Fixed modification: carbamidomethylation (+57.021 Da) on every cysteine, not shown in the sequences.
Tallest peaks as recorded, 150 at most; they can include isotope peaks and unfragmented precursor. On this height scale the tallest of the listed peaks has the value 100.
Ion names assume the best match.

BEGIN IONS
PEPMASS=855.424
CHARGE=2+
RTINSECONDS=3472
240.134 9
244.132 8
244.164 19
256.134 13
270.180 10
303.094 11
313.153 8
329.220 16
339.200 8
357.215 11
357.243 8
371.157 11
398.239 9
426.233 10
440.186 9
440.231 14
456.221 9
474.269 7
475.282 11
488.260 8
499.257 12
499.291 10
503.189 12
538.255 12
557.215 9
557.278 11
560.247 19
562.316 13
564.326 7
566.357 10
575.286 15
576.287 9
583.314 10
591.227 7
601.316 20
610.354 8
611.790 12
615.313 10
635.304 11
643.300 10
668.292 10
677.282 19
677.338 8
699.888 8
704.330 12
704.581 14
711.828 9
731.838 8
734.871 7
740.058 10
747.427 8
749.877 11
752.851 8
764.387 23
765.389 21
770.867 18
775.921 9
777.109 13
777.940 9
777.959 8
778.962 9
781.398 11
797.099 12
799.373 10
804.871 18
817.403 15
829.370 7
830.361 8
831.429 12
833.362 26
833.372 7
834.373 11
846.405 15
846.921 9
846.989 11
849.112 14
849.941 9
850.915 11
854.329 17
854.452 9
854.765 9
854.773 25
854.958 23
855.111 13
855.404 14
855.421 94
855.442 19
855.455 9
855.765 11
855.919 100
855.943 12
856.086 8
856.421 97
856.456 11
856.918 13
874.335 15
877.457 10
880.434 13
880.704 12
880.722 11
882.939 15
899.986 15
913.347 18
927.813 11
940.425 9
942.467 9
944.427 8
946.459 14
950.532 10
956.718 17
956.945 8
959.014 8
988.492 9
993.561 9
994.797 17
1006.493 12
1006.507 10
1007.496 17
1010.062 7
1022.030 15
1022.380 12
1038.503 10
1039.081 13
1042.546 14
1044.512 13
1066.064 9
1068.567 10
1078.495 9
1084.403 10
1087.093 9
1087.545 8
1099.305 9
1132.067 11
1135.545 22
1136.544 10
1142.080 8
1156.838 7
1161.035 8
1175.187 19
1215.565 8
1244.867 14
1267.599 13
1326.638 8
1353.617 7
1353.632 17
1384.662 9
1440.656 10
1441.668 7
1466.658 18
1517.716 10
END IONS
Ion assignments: y2 at 244.16; y3 at 357.24; y5 at 601.32; y6 at 764.39; y7 at 877.46; y8 at 1006.51; y9 at 1135.55; y11 at 1353.63; y12 at 1440.66; b3 at 270.18; b4 at 357.22; b6 at 575.29; b7 at 704.33; b8 at 833.36; b9 at 946.46; b13 at 1466.66; y5-H2O at 583.31; y8-H2O at 988.49; y12-H2O++ at 711.83; b4-H2O at 339.20; b5-H2O at 426.23; b6-H2O at 557.28; a4 at 329.22; precursor-H2O++ at 846.41; precursor-NH3++ at 846.92; precursor++ at 855.42; b6 M+1 at 576.29; y6 M+1 at 765.39; y9 M+1 at 1136.54; y12 M+1 at 1441.67
Assignment: IGVSSMEELYEDIPK
Confidence: near certain, 99%
Matched intensity: 24%
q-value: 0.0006
From protein: Glycine dehydrogenase (Decarboxylating) subunit 1 (NEF87_002432, A0ABY6HUW3)
Position in protein: 18-32
Neutral mass: 1708.833 Da
Order not shown by the fragments: I1-V3, S5-M6, E11-D12, P14-K15

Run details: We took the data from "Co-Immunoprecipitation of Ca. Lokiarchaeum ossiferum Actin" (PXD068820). Origin (species): Candidatus Lokiarchaeum ossiferum. Proteins were proteolysed with trypsin. Acquisition instrument: timsTOF HT.